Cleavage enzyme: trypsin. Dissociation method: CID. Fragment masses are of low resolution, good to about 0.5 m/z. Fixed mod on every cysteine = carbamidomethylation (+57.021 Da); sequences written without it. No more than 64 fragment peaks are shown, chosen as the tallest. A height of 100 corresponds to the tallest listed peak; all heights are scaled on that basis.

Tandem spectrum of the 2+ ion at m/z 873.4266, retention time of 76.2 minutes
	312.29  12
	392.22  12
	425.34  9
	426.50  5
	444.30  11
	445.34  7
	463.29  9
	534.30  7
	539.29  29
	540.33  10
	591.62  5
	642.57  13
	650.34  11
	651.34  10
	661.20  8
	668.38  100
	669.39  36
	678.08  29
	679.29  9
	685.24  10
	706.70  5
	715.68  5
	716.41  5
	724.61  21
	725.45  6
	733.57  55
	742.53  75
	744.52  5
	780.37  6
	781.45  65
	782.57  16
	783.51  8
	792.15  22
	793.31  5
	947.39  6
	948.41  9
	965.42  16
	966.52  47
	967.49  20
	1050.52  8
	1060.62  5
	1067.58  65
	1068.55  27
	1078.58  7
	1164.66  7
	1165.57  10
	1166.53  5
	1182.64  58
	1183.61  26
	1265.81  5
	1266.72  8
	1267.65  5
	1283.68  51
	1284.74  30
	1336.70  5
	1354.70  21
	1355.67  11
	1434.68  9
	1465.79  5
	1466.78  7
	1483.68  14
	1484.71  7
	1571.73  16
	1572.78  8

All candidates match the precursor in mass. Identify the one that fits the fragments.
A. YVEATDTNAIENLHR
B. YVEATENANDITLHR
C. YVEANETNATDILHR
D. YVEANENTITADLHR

Chosen: A (YVEATDTNAIENLHR).

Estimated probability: 0.99
Interpreted peaks: 312.29 y2, 425.34 y3, 539.29 y4, 668.38 y5, 781.45 y6, 966.52 y8, 1067.58 y9, 534.30 y9^2+, 1182.64 y10, 1283.68 y11, 642.57 y11^2+, 1354.70 y12, 678.08 y12^2+, 1483.68 y13, 742.53 y13^2+, 792.15 y14^2+, 392.22 b3, 463.29 b4, 679.29 b6, 780.37 b7, 965.42 b9, 1078.58 b10, 1434.68 b13, 1571.73 b14, 650.34 y5-18, 1164.66 y10-18, 1165.57 y10-17, 1266.72 y11-17, 1336.70 y12-18, 1465.79 y13-18, 1466.78 y13-17, 733.57 y13-18^2+, 661.20 b6-18, 947.39 b9-18, 948.41 b9-17, 1060.62 b10-18, 1050.52 y9-17 or a10, 540.33 y4 isotope, 669.39 y5 isotope, 782.57 y6 isotope, 967.49 y8 isotope, 1068.55 y9 isotope, 1166.53 y10-17 isotope, 1183.61 y10 isotope, 1267.65 y11-17 isotope, 1284.74 y11 isotope, 1355.67 y12 isotope, 1484.71 y13 isotope, 1572.78 b14 isotope